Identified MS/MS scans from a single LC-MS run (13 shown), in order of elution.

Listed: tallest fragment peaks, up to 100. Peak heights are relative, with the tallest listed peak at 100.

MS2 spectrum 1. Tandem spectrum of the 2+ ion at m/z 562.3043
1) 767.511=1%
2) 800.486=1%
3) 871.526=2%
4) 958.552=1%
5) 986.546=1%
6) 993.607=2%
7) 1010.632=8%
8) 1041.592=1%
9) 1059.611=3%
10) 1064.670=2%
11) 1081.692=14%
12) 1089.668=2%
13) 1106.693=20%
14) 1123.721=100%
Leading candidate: HPRIAPKASM(+15.99) (prob. 0.90)
Molecular formula: C48H82N16O13S
Calculated mass: 1122.5968 Da
Source protein: Treacle protein (TCOF1, Q13428)
Position in protein: 1028-1037
Explained peaks: 871.526 = b8; 800.486 = b7; 958.552 = b9; 986.546 = y9

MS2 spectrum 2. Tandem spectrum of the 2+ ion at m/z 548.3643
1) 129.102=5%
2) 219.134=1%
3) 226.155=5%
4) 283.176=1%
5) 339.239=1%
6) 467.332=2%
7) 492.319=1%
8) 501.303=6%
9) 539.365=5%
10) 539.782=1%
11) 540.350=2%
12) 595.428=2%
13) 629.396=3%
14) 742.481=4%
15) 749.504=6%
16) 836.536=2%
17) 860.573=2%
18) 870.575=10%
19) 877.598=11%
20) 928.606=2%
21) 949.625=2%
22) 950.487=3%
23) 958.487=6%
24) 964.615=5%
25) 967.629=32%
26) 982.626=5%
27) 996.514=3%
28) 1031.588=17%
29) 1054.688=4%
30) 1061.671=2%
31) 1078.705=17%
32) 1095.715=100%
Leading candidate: KPKLKPGKSL (prob. 0.99)
Molecular formula: C51H94N14O12
Calculated mass: 1094.7176 Da
Source protein: Regulator of G-protein signaling 14 (RGS14, O43566)
Position in protein: 210-219
Explained peaks: 967.629 = y9; 877.598 = b8; 870.575 = y8; 501.303 = y5; 749.504 = b7; 539.365 = parent-H2O++; 226.155 = b2; 742.481 = y7; 629.396 = y6; 949.625 = y9-H2O; 595.428 = b5; 467.332 = b4; 860.573 = b8-NH3; 283.176 = KPG internal; 219.134 = y2; 339.239 = PKL internal

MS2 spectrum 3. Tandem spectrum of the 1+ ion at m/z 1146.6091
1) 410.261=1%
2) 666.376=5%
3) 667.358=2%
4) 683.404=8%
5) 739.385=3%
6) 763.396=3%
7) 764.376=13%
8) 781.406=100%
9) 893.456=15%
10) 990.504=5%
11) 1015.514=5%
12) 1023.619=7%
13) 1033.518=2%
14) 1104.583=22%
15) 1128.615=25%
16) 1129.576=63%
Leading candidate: RPRQQDPHL (prob. 0.99)
Molecular formula: C48H79N19O14
Calculated mass: 1145.6054 Da
Source protein: Leukocyte receptor cluster member 1 (LENG1, Q96BZ8)
Position in protein: 254-262
Explained peaks: 781.406 = b6; 1129.576 = parent-NH3; 893.456 = y7; 764.376 = b6-NH3; 1015.514 = b8; 990.504 = y8; 666.376 = b5; 763.396 = b6-H2O; 410.261 = b3

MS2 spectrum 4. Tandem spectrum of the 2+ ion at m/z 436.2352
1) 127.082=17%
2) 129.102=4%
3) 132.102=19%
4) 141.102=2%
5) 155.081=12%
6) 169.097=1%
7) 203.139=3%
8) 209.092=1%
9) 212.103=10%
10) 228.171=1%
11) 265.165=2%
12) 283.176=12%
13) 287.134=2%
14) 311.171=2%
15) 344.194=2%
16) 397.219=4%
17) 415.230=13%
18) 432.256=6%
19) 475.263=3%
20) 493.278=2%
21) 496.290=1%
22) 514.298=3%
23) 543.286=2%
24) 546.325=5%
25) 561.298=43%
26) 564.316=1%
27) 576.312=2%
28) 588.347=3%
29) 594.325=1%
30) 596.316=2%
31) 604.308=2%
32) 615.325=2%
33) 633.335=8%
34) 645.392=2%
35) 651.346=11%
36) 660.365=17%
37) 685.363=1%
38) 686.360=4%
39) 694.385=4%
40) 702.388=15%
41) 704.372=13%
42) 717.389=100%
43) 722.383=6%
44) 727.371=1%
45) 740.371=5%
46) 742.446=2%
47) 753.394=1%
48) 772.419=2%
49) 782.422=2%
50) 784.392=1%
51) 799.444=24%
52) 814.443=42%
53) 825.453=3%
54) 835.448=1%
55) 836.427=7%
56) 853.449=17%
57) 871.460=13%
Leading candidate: GPGVERSGL (prob. 0.99)
Molecular formula: C36H62N12O13
Calculated mass: 870.4559 Da
Source protein: Filamin-B (FLNB, O75369)
Position in protein: 749-757
Explained peaks: 717.389 = y7; 561.298 = y5; 814.443 = y8; 132.102 = y1; 660.365 = y6; 415.230 = y4-NH3; 871.460 = parent; 283.176 = a4; 155.081 = b2; 212.103 = b3; 432.256 = y4; 740.371 = b8; 311.171 = b4; 543.286 = y5-H2O; 596.316 = b6

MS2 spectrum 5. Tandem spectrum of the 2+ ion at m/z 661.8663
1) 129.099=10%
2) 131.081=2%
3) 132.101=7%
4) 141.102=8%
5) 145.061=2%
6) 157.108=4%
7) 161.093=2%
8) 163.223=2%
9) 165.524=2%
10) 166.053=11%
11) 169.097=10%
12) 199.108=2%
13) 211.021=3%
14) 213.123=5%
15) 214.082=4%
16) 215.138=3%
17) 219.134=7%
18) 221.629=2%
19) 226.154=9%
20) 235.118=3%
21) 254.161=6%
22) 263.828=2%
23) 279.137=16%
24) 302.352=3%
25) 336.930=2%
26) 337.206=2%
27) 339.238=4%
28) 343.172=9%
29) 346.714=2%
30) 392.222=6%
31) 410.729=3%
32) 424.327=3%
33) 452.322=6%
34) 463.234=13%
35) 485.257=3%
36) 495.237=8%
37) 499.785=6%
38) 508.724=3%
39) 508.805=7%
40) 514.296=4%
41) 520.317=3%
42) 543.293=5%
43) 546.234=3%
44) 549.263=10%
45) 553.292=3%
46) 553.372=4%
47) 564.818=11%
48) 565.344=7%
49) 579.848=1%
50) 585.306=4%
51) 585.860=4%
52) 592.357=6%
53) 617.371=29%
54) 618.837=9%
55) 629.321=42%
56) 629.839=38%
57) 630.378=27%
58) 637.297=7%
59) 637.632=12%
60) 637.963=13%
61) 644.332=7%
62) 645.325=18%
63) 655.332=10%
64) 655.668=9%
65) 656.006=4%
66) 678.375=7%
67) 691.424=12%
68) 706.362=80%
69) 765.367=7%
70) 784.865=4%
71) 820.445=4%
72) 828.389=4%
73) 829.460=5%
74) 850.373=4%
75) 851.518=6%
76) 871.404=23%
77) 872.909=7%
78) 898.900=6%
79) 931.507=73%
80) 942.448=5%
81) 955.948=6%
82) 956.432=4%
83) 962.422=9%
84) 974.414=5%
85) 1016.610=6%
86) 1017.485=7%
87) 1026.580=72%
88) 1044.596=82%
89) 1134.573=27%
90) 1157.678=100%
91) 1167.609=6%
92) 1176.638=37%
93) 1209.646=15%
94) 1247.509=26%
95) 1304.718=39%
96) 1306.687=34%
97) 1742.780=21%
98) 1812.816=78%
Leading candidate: LPDRSHPKLLM(+15.99) (prob. 0.99)
Molecular formula: C58H99N17O16S
Calculated mass: 1321.7176 Da
Source protein: tRNA (adenine(58)-N(1))-methyltransferase non-catalytic subunit TRM6 (TRMT6, Q9UJA5)
Position in protein: 436-446
Explained peaks: 1157.678 = b10; 1044.596 = b9; 706.362 = b6; 931.507 = b8; 1026.580 = b9-H2O; 617.371 = y5; 279.137 = y2; 1209.646 = y10; 166.053 = y1; 452.322 = PKLL internal; 392.222 = y3; 553.372 = y5-CH4SO; 339.238 = PKL internal; 215.138 = y2-CH4SO; 520.317 = y4

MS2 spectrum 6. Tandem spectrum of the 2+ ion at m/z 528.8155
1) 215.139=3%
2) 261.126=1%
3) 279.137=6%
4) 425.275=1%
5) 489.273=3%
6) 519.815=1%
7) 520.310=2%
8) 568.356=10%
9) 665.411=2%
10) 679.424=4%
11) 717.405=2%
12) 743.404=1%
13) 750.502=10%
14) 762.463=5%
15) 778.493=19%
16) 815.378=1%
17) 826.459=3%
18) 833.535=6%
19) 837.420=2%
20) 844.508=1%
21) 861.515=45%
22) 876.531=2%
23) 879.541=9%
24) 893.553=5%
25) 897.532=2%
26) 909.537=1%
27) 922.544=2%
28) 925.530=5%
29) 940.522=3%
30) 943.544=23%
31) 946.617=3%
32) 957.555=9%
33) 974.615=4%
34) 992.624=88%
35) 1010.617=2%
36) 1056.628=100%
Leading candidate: VPRSKPLM(+15.99)L (prob. 0.99)
Molecular formula: C47H85N13O12S
Calculated mass: 1055.6161 Da
Source protein: Activity-dependent neuroprotector homeobox protein (ADNP, Q9H2P0)
Position in protein: 262-270
Explained peaks: 1056.628 = parent; 778.493 = b7; 750.502 = a7; 568.356 = b5; 957.555 = y8; 279.137 = y2; 925.530 = b8; 893.553 = y8-CH4SO; 215.139 = y2-CH4SO; 940.522 = y8-NH3; 489.273 = y4; 665.411 = b6; 897.532 = a8; 519.815 = parent-H2O++; 261.126 = y2-H2O; 425.275 = y4-CH4SO

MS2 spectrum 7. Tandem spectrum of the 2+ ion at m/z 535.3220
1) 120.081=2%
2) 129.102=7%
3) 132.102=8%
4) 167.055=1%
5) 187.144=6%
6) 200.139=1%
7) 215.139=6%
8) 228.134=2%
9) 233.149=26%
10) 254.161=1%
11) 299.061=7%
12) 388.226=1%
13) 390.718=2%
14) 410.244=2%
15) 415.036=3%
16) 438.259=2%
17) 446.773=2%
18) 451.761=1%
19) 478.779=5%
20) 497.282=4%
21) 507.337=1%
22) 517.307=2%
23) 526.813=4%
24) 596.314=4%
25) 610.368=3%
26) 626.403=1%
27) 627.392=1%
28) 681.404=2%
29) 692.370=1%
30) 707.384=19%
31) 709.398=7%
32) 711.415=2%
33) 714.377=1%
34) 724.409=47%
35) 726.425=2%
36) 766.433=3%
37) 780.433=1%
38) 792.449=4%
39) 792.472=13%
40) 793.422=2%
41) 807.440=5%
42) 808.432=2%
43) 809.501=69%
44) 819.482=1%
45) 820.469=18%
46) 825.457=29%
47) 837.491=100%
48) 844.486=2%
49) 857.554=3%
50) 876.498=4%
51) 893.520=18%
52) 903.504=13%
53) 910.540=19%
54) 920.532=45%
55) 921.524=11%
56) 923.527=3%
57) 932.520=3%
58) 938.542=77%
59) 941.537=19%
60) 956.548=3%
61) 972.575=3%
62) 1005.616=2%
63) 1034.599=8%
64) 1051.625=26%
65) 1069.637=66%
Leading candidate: KPRDLNLTI (prob. 0.99)
Molecular formula: C47H84N14O14
Calculated mass: 1068.6291 Da
Source protein: Small RNA 2'-O-methyltransferase (HENMT1, Q5T8I9)
Position in protein: 100-108
Explained peaks: 837.491 = b7; 938.542 = b8; 809.501 = a7; 1069.637 = parent; 724.409 = b6; 920.532 = b8-H2O; 233.149 = y2; 910.540 = a8; 707.384 = b6-NH3; 941.537 = y8; 820.469 = b7-NH3; 132.102 = y1; 709.398 = PRDLNL internal; 215.139 = y2-H2O; 596.314 = PRDLN internal; 526.813 = parent-NH3++; 497.282 = b4; 610.368 = b5; 923.527 = y8-H2O; 410.244 = b7-H2O++; 844.486 = y7; 228.134 = LN internal; 200.139 = LN-CO internal; 254.161 = PR internal; 819.482 = b7-H2O

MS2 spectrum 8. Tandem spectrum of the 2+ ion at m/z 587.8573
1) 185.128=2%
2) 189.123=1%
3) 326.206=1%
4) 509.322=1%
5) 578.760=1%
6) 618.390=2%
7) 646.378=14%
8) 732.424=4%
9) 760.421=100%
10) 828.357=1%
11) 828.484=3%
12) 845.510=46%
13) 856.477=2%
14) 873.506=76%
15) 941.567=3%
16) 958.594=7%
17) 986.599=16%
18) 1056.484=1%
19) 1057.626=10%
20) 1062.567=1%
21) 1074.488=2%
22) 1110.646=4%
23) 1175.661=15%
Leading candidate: APRIAHNIIAV (prob. 0.99)
Molecular formula: C53H91N17O13
Calculated mass: 1173.6982 Da
Source protein: Putative malate dehydrogenase 1B (MDH1B, Q5I0G3)
Position in protein: 272-282
Explained peaks: 760.421 = b7; 873.506 = b8; 845.510 = a8; 646.378 = b6; 1057.626 = b10; 732.424 = a7; 185.128 = IA internal; 856.477 = b8-NH3; 189.123 = y2; 509.322 = b5

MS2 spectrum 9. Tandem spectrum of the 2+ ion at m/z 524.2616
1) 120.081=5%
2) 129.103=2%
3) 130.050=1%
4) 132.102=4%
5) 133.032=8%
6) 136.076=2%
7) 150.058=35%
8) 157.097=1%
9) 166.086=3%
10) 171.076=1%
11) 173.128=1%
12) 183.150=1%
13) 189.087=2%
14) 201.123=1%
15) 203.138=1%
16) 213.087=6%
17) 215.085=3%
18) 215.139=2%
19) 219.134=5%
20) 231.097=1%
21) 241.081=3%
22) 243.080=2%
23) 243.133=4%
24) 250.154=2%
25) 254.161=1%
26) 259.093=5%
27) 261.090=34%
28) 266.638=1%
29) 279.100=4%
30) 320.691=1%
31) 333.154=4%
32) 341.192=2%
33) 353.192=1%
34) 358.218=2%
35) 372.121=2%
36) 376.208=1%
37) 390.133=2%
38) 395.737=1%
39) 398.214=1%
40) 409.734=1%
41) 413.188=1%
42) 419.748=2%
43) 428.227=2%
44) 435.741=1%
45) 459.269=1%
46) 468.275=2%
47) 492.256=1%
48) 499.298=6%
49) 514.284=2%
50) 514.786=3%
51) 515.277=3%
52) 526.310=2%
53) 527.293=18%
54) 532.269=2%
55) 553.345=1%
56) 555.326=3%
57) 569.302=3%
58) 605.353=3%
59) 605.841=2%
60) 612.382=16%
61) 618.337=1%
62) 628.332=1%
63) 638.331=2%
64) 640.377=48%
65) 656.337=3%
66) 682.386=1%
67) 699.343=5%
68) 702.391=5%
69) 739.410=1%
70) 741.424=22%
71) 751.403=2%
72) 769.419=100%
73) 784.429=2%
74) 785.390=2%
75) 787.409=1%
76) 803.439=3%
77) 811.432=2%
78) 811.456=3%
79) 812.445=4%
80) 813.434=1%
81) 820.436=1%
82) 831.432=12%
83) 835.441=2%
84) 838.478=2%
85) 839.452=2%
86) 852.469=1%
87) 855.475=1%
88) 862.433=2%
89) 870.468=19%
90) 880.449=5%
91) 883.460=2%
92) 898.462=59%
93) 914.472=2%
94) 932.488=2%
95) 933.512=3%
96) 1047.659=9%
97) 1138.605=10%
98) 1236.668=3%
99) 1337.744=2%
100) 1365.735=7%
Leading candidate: SPRSVLEEM (prob. 0.99)
Molecular formula: C43H74N12O16S
Calculated mass: 1046.5066 Da
Source protein: AP-1 complex subunit sigma-1A (AP1S1, P61966)
Position in protein: 147-155
Explained peaks: 769.419 = b7; 898.462 = b8; 640.377 = b6; 150.058 = y1; 261.090 = y2-H2O; 741.424 = a7; 870.468 = a8; 527.293 = b5; 612.382 = a6; 499.298 = a5; 259.093 = EE internal; 880.449 = b8-H2O; 243.133 = LE internal; 279.100 = y2; 241.081 = EE-H2O internal; 428.227 = b4; 751.403 = b7-H2O; 390.133 = y3-H2O; 341.192 = b3; 215.139 = LE-CO internal; 682.386 = PRSVLE internal; 157.097 = a2; 553.345 = PRSVL internal; 376.208 = b7-H2O++; 231.097 = EE-CO internal; 254.161 = PR internal; 320.691 = b6++

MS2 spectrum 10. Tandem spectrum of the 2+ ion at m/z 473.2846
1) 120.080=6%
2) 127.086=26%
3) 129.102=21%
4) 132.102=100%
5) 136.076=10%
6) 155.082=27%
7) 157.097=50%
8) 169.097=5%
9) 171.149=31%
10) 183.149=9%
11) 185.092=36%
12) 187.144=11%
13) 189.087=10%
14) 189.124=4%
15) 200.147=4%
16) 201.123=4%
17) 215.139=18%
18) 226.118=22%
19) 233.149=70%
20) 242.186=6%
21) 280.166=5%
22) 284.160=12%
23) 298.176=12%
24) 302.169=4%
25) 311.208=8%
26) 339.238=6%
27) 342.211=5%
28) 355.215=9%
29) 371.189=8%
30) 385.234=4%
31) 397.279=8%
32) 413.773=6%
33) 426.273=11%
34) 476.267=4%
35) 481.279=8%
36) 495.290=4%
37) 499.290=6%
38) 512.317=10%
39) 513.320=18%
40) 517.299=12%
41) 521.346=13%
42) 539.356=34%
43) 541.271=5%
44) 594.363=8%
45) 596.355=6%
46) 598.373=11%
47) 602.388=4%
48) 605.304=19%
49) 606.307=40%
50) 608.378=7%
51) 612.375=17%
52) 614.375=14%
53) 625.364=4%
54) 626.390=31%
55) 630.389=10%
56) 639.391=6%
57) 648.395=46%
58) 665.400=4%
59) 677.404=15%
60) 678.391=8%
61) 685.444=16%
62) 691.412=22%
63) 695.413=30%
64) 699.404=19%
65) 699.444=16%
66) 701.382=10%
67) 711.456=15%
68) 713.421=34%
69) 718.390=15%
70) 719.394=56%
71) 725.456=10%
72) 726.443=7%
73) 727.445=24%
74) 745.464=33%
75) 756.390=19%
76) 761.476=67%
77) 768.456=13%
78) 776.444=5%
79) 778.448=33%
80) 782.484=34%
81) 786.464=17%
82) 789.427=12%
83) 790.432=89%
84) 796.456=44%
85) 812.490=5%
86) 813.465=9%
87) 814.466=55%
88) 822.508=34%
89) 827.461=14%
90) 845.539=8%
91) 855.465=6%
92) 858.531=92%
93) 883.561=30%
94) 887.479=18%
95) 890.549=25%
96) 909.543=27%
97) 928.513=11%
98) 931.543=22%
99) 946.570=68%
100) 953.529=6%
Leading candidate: SPLKLSSTL (prob. 0.99)
Molecular formula: C42H76N10O14
Calculated mass: 944.5542 Da
Source protein: Putative uncharacterized protein FLJ31958 (Q96MT0)
Position in protein: 143-151
Explained peaks: 132.102 = y1; 858.531 = y8; 233.149 = y2; 761.476 = y7; 814.466 = b8; 157.097 = a2; 648.395 = y6; 796.456 = b8-H2O; 185.092 = b2; 713.421 = b7; 539.356 = b5; 626.390 = b6; 695.413 = b7-H2O; 215.139 = y2-H2O; 521.346 = b5-H2O; 298.176 = b3; 426.273 = b4; 630.389 = y6-H2O; 608.378 = b6-H2O; 339.238 = PLK internal; 280.166 = b3-H2O; 302.169 = y3-H2O

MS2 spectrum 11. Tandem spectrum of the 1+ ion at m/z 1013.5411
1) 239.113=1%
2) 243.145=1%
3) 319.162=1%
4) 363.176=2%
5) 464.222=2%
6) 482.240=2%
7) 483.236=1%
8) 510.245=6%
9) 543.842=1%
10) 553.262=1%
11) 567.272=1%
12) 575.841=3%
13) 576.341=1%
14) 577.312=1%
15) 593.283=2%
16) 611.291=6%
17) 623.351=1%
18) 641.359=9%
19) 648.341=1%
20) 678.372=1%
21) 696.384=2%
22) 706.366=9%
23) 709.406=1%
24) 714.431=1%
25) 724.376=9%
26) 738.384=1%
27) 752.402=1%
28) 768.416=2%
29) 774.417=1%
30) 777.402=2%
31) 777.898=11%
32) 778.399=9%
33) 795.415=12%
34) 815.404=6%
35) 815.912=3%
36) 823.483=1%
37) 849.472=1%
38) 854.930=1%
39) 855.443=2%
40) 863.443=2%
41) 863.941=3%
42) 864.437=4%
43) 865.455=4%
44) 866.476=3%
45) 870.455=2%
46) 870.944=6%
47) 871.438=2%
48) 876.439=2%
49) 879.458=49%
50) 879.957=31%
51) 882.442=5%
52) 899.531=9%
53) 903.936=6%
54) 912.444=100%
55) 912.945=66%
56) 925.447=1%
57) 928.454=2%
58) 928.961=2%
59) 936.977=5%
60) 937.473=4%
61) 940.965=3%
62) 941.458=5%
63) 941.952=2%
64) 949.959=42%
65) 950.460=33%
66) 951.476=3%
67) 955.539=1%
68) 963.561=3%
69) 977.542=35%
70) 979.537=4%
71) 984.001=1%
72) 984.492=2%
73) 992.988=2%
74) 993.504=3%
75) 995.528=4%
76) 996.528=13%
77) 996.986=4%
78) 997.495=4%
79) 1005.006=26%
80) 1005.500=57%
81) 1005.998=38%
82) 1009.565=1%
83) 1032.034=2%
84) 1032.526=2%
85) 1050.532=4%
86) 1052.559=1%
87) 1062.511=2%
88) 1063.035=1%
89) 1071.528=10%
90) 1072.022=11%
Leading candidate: FPQHTIASL (prob. 0.90)
Molecular formula: C47H72N12O13
Calculated mass: 1012.5342 Da
Explained peaks: 795.415 = b7; 724.376 = b6; 641.359 = y6; 706.366 = b6-H2O; 611.291 = b5; 510.245 = b4; 882.442 = b8; 995.528 = parent-H2O; 864.437 = b8-H2O; 866.476 = y8; 593.283 = b5-H2O; 696.384 = a6; 777.402 = b7-H2O; 623.351 = y6-H2O

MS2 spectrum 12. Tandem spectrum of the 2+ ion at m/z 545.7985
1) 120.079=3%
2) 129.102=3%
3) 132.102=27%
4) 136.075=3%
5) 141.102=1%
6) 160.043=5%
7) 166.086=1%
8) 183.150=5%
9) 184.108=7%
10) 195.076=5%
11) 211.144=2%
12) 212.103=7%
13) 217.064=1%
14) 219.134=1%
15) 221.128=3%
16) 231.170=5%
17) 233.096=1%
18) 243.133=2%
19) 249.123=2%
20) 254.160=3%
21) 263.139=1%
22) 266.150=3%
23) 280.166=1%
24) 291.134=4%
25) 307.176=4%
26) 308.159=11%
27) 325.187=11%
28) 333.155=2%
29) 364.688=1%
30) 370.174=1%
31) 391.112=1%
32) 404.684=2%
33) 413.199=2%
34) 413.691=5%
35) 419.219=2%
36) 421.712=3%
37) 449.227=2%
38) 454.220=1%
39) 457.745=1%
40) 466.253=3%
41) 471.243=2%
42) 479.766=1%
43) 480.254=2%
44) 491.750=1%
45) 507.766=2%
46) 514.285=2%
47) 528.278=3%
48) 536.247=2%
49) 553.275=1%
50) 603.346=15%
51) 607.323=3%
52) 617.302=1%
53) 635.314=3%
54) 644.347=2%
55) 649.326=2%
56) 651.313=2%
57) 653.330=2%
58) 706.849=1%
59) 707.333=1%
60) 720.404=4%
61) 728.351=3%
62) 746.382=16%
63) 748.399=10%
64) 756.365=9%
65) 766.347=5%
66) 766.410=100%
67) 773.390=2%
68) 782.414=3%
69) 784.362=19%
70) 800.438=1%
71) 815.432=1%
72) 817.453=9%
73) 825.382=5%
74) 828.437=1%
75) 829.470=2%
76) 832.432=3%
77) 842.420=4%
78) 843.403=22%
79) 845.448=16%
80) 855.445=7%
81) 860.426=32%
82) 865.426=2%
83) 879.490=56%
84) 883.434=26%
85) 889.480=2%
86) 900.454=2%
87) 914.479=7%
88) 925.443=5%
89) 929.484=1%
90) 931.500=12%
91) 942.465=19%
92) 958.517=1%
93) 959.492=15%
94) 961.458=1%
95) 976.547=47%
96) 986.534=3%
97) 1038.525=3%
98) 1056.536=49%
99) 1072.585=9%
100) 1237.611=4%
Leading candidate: NPLYRESVL (prob. 0.99)
Molecular formula: C49H79N13O15
Calculated mass: 1089.5819 Da
Source protein: Lon protease homolog, mitochondrial (LONP1, P36776)
Position in protein: 307-315
Explained peaks: 766.410 = y6; 879.490 = y7; 976.547 = y8; 860.426 = b7; 132.102 = y1; 843.403 = b7-NH3; 942.465 = b8-NH3; 746.382 = PLYRES internal; 959.492 = b8; 603.346 = y5; 931.500 = a8; 308.159 = b3-NH3; 325.187 = b3; 748.399 = y6-H2O; 756.365 = b6-NH3; 212.103 = b2; 184.108 = a2; 183.150 = PL-CO internal; 231.170 = y2; 195.076 = b2-NH3; 307.176 = b3-H2O; 842.420 = b7-H2O; 136.075 = imm(Y); 832.432 = a7; 421.712 = b7-H2O++; 480.254 = b8++; 644.347 = b5; 211.144 = PL internal; 536.247 = YRES internal; 471.243 = b8-H2O++; 773.390 = b6; 479.766 = y8-H2O++

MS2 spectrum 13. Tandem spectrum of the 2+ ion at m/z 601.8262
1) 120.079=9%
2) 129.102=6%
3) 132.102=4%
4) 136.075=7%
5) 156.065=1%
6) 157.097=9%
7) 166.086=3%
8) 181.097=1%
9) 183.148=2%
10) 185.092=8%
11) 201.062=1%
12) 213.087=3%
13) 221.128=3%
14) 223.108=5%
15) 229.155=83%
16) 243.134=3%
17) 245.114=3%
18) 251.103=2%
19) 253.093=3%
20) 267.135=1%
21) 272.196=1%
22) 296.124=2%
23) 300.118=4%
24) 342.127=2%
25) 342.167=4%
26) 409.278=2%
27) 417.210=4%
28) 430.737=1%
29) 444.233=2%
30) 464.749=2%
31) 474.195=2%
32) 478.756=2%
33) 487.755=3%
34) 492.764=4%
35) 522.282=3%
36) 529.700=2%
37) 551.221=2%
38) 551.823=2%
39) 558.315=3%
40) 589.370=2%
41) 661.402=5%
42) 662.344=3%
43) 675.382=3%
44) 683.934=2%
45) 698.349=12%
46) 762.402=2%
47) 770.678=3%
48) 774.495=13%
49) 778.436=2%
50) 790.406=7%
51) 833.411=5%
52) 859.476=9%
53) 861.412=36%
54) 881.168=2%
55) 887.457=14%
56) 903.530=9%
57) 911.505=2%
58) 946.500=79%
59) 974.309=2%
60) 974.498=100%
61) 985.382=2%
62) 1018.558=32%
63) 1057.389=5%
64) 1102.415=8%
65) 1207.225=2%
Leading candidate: SPDELRYLPL (prob. 0.99)
Molecular formula: C55H87N13O17
Calculated mass: 1201.6343 Da
Source protein: PHD finger protein 10 (PHF10, Q8WUB8)
Position in protein: 270-279
Explained peaks: 974.498 = b8; 229.155 = y2; 946.500 = a8; 861.412 = b7; 1018.558 = y8; 774.495 = y6; 698.349 = b6; 157.097 = a2; 903.530 = y7; 185.092 = b2; 136.075 = imm(Y); 661.402 = y5; 833.411 = a7; 300.118 = b3; 132.102 = y1; 213.087 = PD internal; 558.315 = y9++; 243.134 = EL internal; 487.755 = b8++; 342.127 = PDE internal

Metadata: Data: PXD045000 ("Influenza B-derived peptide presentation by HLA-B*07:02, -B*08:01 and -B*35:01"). The sample originates from Homo sapiens. Recorded for this sample: strain: C1R.B*07:02; material: B-lymphoblastoid cells; genotype: transfected with HLA-B*07:02; treatment: uninfected; extract: HLA class I peptides immunopurified with W6/32 antibody; fraction: pool 8. No protease was used to prepare these peptides. Mass spectrometer: Q Exactive.